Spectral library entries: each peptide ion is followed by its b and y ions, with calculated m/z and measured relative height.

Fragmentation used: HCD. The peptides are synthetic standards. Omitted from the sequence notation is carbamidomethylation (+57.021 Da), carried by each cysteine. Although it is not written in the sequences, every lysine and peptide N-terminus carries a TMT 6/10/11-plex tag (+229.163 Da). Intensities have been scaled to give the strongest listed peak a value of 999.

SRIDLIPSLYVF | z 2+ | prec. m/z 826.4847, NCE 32
#1 166.086	20 (y1)
#2 265.155	60 (y2)
#3 464.295	90 (b6 2+)
#4 512.821	40 (b7 2+)
#5 556.337	180 (b8 2+)
#6 612.879	609 (b9 2+)
#7 694.411	999 (b10 2+)
#8 701.414	80 (b4)
#9 725.387	60 (y6)
#10 743.945	360 (b11 2+)
#11 814.498	80 (b5)
#12 927.582	270 (b6)
#13 1111.667	70 (b8)
#14 1224.751	170 (b9)
#15 1387.815	140 (b10)

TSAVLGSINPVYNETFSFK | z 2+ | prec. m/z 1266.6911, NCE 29
#1 331.218	100 (b1)
#2 376.276	320 (y1)
#3 418.250	100 (b2)
#4 489.287	340 (b3)
#5 523.344	200 (y2)
#6 588.355	699 (b4)
#7 610.376	320 (y3)
#8 701.440	699 (b5)
#9 730.885	20 (y10 2+)
#10 757.445	180 (y4)
#11 758.461	310 (b6)
#12 845.493	430 (b7)
#13 858.492	240 (y5)
#14 958.577	450 (b8)
#15 973.017	20 (y15 2+)
#16 987.535	140 (y6)
#17 1072.620	999 (b9)
#18 1101.578	320 (y7)
#19 1169.673	50 (b10)
#20 1264.641	360 (y8)
#21 1268.741	220 (b11)
#22 1363.710	60 (y9)
#23 1431.804	170 (b12)
#24 1460.762	869 (y10)
#25 1545.847	60 (b13)
#26 1574.805	529 (y11)
#27 1674.890	90 (b14)
#28 1687.889	130 (y12)
#29 1774.921	130 (y13)
#30 1775.938	100 (b15)
#31 1831.943	340 (y14)
#32 1923.006	50 (b16)
#33 1945.027	180 (y15)

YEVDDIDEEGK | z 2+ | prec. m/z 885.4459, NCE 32
#1 376.276	200 (y1)
#2 393.234	380 (b1)
#3 433.297	629 (y2)
#4 522.276	699 (b2)
#5 562.340	310 (y3)
#6 621.345	250 (b3)
#7 691.382	709 (y4)
#8 736.371	659 (b4)
#9 806.409	320 (y5)
#10 851.398	999 (b5)
#11 919.493	529 (y6)
#12 964.482	180 (b6)
#13 1034.520	450 (y7)
#14 1079.509	599 (b7)
#15 1149.547	300 (y8)
#16 1208.552	190 (b8)
#17 1248.616	250 (y9)
#18 1337.595	240 (b9)
#19 1377.658	210 (y10)
#20 1394.616	60 (b10)

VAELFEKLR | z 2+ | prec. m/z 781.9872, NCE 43
#1 175.119	849 (y1)
#2 288.203	130 (y2)
#3 329.239	999 (b1)
#4 400.276	539 (b2)
#5 517.832	90 (y6 2+)
#6 529.318	849 (b3)
#7 617.871	30 (y8 2+)
#8 638.389	140 (b7 2+)
#9 642.402	420 (b4)
#10 645.461	390 (y3)
#11 694.931	100 (b8 2+)
#12 774.503	80 (y4)
#13 789.471	210 (b5)
#14 918.513	210 (b6)
#15 921.572	130 (y5)
#16 1034.656	240 (y6)
#17 1163.699	110 (y7)
#18 1234.736	390 (y8)
#19 1275.771	30 (b7)
#20 1388.855	180 (b8)

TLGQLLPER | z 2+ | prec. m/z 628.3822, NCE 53
#1 175.119	999 (y1)
#2 304.162	50 (y2)
#3 331.218	639 (b1)
#4 401.214	260 (y3)
#5 444.302	330 (b2)
#6 501.323	609 (b3)
#7 514.298	70 (y4)
#8 627.382	20 (y5)
#9 629.382	639 (b4)
#10 742.466	60 (b5)
#11 812.462	20 (y7)

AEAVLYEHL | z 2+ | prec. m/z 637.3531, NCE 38
#1 269.161	789 (y2)
#2 301.207	80 (b1)
#3 398.203	80 (y3)
#4 430.250	200 (b2)
#5 501.287	490 (b3)
#6 561.267	40 (y4)
#7 571.806	90 (b8 2+)
#8 600.355	999 (b4)
#9 674.351	20 (y5)
#10 713.440	959 (b5)
#11 876.503	320 (b6)
#12 1005.545	350 (b7)

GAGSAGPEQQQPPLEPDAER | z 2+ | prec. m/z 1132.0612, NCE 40
#1 175.119	450 (y1)
#2 287.192	200 (b1)
#3 304.162	40 (y2)
#4 358.229	190 (b2)
#5 375.199	999 (y3)
#6 415.250	200 (b3)
#7 490.226	40 (y4)
#8 502.282	500 (b4)
#9 573.319	420 (b5)
#10 587.278	939 (y5)
#11 630.341	470 (b6)
#12 716.321	100 (y6)
#13 727.394	20 (b7)
#14 829.405	60 (y7)
#15 856.436	320 (b8)
#16 926.458	220 (y8)
#17 984.495	290 (b9)
#18 1023.511	919 (y9)
#19 1112.553	320 (b10)
#20 1151.569	60 (y10)
#21 1240.612	330 (b11)
#22 1279.628	50 (y11)
#23 1337.665	10 (b12)
#24 1407.686	80 (y12)
#25 1536.729	10 (y13)
#26 1547.802	20 (b14)
#27 1633.782	80 (y14)
#28 1676.844	30 (b15)
#29 1690.803	100 (y15)
#30 1761.840	40 (y16)
#31 1848.872	10 (y17)
#32 1905.894	30 (y18)
#33 1976.931	20 (y19)

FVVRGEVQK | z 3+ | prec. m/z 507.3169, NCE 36
#1 366.242	200 (b4 2+)
#2 376.276	589 (y1)
#3 377.239	320 (b1)
#4 459.274	300 (b6 2+)
#5 476.307	629 (b2)
#6 504.334	999 (y2)
#7 572.356	200 (y8 2+)
#8 572.837	230 (b8 2+)
#9 575.375	420 (b3)
#10 603.403	480 (y3)
#11 732.445	100 (y4)
#12 789.467	539 (y5)

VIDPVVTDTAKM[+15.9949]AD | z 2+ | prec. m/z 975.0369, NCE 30
#1 329.239	100 (b1)
#2 442.323	190 (b2)
#3 557.350	999 (b3)
#4 654.402	10 (b4)
#5 709.375	20 (y4)
#6 753.471	60 (b5)
#7 780.412	10 (y5)
#8 799.482	80 (b11 2+)
#9 852.539	50 (b6)
#10 873.000	30 (b12 2+)
#11 881.460	50 (y6)
#12 908.518	40 (b13 2+)
#13 996.487	10 (y7)
#14 1068.614	50 (b8)
#15 1097.535	30 (y8)
#16 1196.603	30 (y9)
#17 1392.724	150 (y11)
#18 1507.751	20 (y12)

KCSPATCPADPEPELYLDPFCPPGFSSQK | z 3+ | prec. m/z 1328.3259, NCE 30
#1 376.276	70 (y1)
#2 490.274	70 (y7 2+)
#3 504.334	20 (y2)
#4 538.801	549 (y8 2+)
#5 552.318	30 (b6 2+)
#6 587.428	40 (b1)
#7 591.366	60 (y3)
#8 618.816	80 (y9 2+)
#9 632.333	110 (b7 2+)
#10 678.398	80 (y4)
#11 716.378	70 (b9 2+)
#12 740.876	130 (y11 2+)
#13 773.892	939 (b10 2+)
#14 825.467	30 (y5)
#15 834.491	60 (b3)
#16 882.488	80 (y6)
#17 886.939	240 (b12 2+)
#18 979.541	170 (y7)
#19 999.987	100 (b14 2+)
#20 1002.581	40 (b5)
#21 1056.529	120 (b15 2+)
#22 1057.527	150 (y16 2+)
#23 1076.594	999 (y8)
#24 1103.628	80 (b6)
#25 1106.053	40 (y17 2+)
#26 1138.061	130 (b16 2+)
#27 1194.603	80 (b17 2+)
#28 1236.624	170 (y9)
#29 1252.116	240 (b18 2+)
#30 1263.659	160 (b7)
#31 1300.642	30 (b19 2+)
#32 1383.693	20 (y10)
#33 1431.749	70 (b9)
#34 1480.746	340 (y11)
#35 1546.776	290 (b10)
#36 1595.773	120 (y12)
#37 1708.857	30 (y13)
#38 1772.871	50 (b12)

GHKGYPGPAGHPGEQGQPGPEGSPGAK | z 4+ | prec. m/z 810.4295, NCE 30
#1 301.197	120 (y4 2+)
#2 344.713	20 (y5 2+)
#3 376.276	40 (y1)
#4 391.258	20 (b3 2+)
#5 447.313	20 (y2)
#6 486.272	170 (y8 2+)
#7 501.300	130 (b5 2+)
#8 504.334	50 (y3)
#9 514.782	30 (y9 2+)
#10 557.976	20 (b13 3+)
#11 563.309	999 (y10 2+)
#12 578.337	20 (b7 2+)
#13 600.990	80 (b14 3+)
#14 601.387	589 (y4)
#15 643.676	80 (b15 3+)
#16 662.683	110 (b16 3+)
#17 688.419	80 (y5)
#18 690.893	30 (b10 2+)
#19 705.369	789 (b17 3+)
#20 737.720	40 (b18 3+)
#21 745.441	280 (y6)
#22 756.727	220 (b19 3+)
#23 759.422	380 (b11 2+)
#24 832.092	130 (b21 3+)
#25 851.100	40 (b22 3+)
#26 861.436	140 (y16 2+)
#27 880.110	100 (b23 3+)
#28 900.981	80 (b14 2+)
#29 971.536	190 (y8)
#30 993.521	80 (b16 2+)
#31 1001.593	50 (b5)
#32 1028.557	120 (y9)
#33 1057.550	989 (b17 2+)
#34 1119.559	40 (y22 2+)
#35 1125.610	500 (y10)
#36 1134.587	100 (b19 2+)
#37 1319.662	30 (b23 2+)
#38 1517.838	50 (b11)

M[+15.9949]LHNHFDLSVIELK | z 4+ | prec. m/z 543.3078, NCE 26
#1 245.184	95 (y2 2+)
#2 366.247	95 (y4 2+)
#3 376.276	999 (y1)
#4 439.729	24 (b5 2+)
#5 447.559	48 (b9 3+)
#6 489.360	856 (y2)
#7 513.263	48 (b6 2+)
#8 561.291	24 (b12 3+)
#9 570.777	166 (b7 2+)
#10 618.402	809 (y3)
#11 627.319	333 (b8 2+)
#12 670.835	571 (b9 2+)
#13 720.369	571 (b10 2+)
#14 731.486	143 (y4)
#15 776.911	285 (b11 2+)
#16 841.432	333 (b12 2+)